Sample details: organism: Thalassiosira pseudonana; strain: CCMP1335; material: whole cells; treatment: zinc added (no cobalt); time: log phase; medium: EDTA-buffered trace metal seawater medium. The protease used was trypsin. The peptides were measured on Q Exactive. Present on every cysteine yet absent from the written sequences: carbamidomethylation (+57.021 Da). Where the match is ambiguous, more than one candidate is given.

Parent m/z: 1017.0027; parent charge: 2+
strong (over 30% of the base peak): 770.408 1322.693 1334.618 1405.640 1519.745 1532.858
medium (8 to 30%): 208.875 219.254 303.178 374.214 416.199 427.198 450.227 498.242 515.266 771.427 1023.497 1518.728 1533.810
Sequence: AVMNVLAGFNMDPEAVAQR, probability 90%
Modifications: none
Formula: C87H141N25O27S2
Backbone bonds with an ion: 7 of 18
Stretches of unproven order: A1-N4, G8-D12, P13-V16, Q18-R19
Assigned peaks: 303.178 (y2+), 374.214 (y3+), 416.199 (b4+), 498.242 (b5-NH3+), 515.266 (b5+), 770.408 (y7+), 1334.618 (y12+), 1405.640 (y13+), 1518.728 (y14+)